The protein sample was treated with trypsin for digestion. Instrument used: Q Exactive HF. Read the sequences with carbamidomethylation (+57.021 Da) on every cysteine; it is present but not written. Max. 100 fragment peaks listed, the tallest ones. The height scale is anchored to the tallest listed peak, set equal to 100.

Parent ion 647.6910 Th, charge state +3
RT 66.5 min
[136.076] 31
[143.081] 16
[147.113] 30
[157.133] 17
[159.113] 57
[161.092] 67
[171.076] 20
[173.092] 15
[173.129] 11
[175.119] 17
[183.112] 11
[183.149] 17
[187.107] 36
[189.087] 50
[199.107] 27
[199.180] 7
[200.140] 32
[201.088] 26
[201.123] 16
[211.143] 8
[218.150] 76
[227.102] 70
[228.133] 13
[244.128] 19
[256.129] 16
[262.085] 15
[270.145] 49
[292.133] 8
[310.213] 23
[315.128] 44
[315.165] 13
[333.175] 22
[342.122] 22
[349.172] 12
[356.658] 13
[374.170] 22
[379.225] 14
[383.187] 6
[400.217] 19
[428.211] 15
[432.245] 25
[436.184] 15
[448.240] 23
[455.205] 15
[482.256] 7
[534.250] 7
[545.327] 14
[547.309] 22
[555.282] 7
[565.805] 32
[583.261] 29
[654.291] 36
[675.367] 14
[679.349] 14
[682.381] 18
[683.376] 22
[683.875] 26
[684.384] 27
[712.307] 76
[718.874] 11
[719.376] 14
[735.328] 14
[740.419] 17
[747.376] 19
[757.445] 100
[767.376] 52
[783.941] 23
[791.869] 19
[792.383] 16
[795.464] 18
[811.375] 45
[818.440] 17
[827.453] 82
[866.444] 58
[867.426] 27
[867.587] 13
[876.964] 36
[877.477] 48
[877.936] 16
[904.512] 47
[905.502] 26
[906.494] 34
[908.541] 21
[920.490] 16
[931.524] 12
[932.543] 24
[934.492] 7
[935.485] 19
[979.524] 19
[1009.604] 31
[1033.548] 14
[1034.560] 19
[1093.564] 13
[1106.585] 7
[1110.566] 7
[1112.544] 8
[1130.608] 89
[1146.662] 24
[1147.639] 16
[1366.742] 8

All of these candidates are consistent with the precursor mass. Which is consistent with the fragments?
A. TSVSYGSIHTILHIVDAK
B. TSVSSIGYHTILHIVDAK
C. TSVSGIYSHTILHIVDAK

The answer is B.

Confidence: 90%
Peak annotations:
827.453 → y15++
218.150 → y2
161.092 → a2
189.087 → b2
270.145 → b3-H2O
200.140 → y2-H2O
1009.604 → y9
136.076 → Y immonium
147.113 → y1
683.875 → y12++
432.245 → y4
1146.662 → y10
783.941 → y14++
333.175 → y3
171.076 → b2-H2O
795.464 → y7
682.381 → y6
740.419 → y13++
818.440 → y15-H2O++
920.490 → y17++
201.123 → y2-NH3
545.327 → y5
675.367 → y12-NH3++
315.165 → y3-H2O
1366.742 → y12
Apparently also in the isolation window: GHM(ox)IQEVPEFPLVVSDK, 3+, precursor 647.66. Ions: b3 342.122, y3 349.172, y4 448.240, b4 455.205, y5 547.309, b5 583.261, b6 712.307, y7 757.445, b7 811.375, y8 904.512, y9 1033.548, y10 1130.608